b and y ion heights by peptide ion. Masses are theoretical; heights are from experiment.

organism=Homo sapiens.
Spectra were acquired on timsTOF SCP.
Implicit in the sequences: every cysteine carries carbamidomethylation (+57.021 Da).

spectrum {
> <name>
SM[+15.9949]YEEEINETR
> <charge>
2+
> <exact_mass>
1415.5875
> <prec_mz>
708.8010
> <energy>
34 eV
{405.209, 100} [y3]
{519.252, 64} [y4]
{632.336, 72} [y5]
{656.223, 54} [b5]
{761.379, 72} [y6]
{785.266, 45} [b6]
{890.421, 35} [y7]
{898.350, 54} [b7]
{1019.464, 46} [y8]
{1182.527, 76} [y9]
}

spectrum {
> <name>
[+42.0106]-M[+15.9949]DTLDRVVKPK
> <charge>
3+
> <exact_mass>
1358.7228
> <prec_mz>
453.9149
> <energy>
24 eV
{244.166, 37} [y2]
{363.753, 56} [y6 2+]
{372.261, 78} [y3]
{421.266, 100} [y7 2+]
{471.329, 47} [y4]
{477.808, 51} [y8 2+]
{528.332, 59} [y9 2+]
{570.397, 15} [y5]
{585.846, 79} [y10 2+]
{607.316, 49} [b10 2+]
{841.525, 27} [y7]
}

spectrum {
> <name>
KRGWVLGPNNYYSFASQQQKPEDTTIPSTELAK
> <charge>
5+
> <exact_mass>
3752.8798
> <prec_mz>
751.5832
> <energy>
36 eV
{218.150, 47} [y2]
{331.234, 53} [y3]
{370.732, 72} [b6 2+]
{373.208, 76} [y7 2+]
{447.769, 16} [b8 2+]
{460.277, 41} [y4]
{528.304, 47} [b4]
{561.324, 54} [y5]
{561.812, 58} [b10 2+]
{627.373, 45} [b5]
{643.344, 100} [b11 2+]
{648.356, 45} [y6]
{701.359, 51} [y13 2+]
{724.875, 71} [b12 2+]
{740.457, 44} [b6]
{745.409, 67} [y7]
{768.391, 77} [b13 2+]
{797.478, 49} [b7]
{841.926, 36} [b14 2+]
{858.493, 45} [y8]
{877.444, 17} [b15 2+]
{894.531, 32} [b8]
{920.960, 60} [b16 2+]
{1049.019, 40} [b18 2+]
{1060.589, 36} [y10]
{1113.048, 52} [b19 2+]
{1290.143, 45} [b22 2+]
{1398.180, 31} [b24 2+]
}

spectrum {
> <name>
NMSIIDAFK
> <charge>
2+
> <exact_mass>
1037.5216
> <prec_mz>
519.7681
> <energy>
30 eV
{294.181, 100} [y2]
{333.123, 79} [b3]
{365.218, 50} [y3]
{480.245, 80} [y4]
{593.329, 93} [y5]
{706.413, 8} [y6]
{793.445, 86} [y7]
{924.486, 40} [y8]
}

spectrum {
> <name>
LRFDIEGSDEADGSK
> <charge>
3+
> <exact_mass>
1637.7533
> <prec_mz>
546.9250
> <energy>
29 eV
{291.166, 88} [y3]
{406.193, 61} [y4]
{477.230, 100} [y5]
{532.288, 55} [b4]
{645.372, 61} [b5]
{721.300, 61} [y7]
{774.414, 53} [b6]
{808.332, 54} [y8]
{831.436, 52} [b7]
{865.353, 67} [y9]
}

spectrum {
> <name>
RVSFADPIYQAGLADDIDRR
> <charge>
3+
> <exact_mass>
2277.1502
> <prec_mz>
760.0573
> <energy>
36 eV
{280.169, 15} [y4 2+]
{337.683, 66} [y5 2+]
{343.209, 48} [b3]
{430.715, 6} [y7 2+]
{551.286, 100} [y10 2+]
{559.331, 30} [y4]
{676.341, 77} [b6]
{773.394, 42} [b7]
{801.915, 54} [y14 2+]
{802.907, 60} [b15 2+]
{859.429, 56} [y15 2+]
{860.420, 45} [b16 2+]
{860.422, 55} [y7]
{886.478, 58} [b8]
{1049.542, 42} [b9]
{1061.532, 71} [y19 2+]
{1101.565, 49} [y10]
{1229.623, 19} [y11]
}